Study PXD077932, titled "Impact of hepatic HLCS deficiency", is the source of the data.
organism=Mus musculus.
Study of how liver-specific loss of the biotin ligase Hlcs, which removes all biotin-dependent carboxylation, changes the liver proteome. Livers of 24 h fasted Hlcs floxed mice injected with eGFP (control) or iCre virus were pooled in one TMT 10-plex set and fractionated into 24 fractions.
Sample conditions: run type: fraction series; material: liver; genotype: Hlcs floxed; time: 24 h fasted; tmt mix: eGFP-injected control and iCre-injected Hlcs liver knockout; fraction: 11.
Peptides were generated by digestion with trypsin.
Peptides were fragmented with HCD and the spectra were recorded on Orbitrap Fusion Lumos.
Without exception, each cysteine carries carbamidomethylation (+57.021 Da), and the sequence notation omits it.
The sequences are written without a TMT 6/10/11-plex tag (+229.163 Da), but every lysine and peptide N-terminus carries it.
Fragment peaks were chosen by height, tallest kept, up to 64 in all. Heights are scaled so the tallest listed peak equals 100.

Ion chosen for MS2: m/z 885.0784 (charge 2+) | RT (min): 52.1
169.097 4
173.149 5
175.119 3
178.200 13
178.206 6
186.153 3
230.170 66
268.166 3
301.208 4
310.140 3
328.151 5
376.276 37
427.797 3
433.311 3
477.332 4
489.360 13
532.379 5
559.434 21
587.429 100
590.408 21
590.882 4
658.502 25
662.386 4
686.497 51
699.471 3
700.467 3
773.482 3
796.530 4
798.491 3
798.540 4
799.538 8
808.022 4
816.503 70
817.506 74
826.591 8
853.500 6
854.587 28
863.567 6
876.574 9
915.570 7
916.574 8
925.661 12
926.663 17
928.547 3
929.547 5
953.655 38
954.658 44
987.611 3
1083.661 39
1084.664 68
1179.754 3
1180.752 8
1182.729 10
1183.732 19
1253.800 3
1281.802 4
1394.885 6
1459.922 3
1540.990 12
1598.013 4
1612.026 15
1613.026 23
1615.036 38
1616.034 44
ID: KVPAVPETLK, almost certain, 99%
Molecular formula: C74[13C]12H148N15[15N]3O20; Calculated mass: 1768.1431 Da; Mass error: -0.5 ppm; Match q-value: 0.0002; From protein: Large ribosomal subunit protein uL30 (Rpl7, P14148); Protein's organism: Mus musculus; Order taken from the database: P3-A4, P6-E7
Peaks accounted for:
169.097 4 PA internal
173.149 5 none
175.119 3 none
178.200 13 none
178.206 6 none
186.153 3 none
230.170 66 whole tag
268.166 3 VPA internal
301.208 4 none
310.140 3 PET-H2O internal
328.151 5 PET internal
376.276 37 y1
427.797 3 none
433.311 3 none
477.332 4 b5²⁺
489.360 13 y2
532.379 5 none
559.434 21 a1
587.429 100 b1
590.408 21 y3
590.882 4 none
658.502 25 a2
662.386 4 none
686.497 51 b2
699.471 3 none
700.467 3 none
773.482 3 none
796.530 4 none
798.491 3 y5-H2O
798.540 4 none
799.538 8 none
808.022 4 none
816.503 70 y5
817.506 74 none
826.591 8 a4
853.500 6 none
854.587 28 b4
863.567 6 none
876.574 9 parent-NH3²⁺
915.570 7 y6
916.574 8 none
925.661 12 a5
926.663 17 none
928.547 3 none
929.547 5 none
953.655 38 b5
954.658 44 b5 M+1
987.611 3 none
1083.661 39 y8
1084.664 68 none
1179.754 3 b7
1180.752 8 none
1182.729 10 y9
1183.732 19 none
1253.800 3 none
1281.802 4 none
1394.885 6 none
1459.922 3 none
1540.990 12 none
1598.013 4 none
1612.026 15 none
1613.026 23 none
1615.036 38 none
1616.034 44 none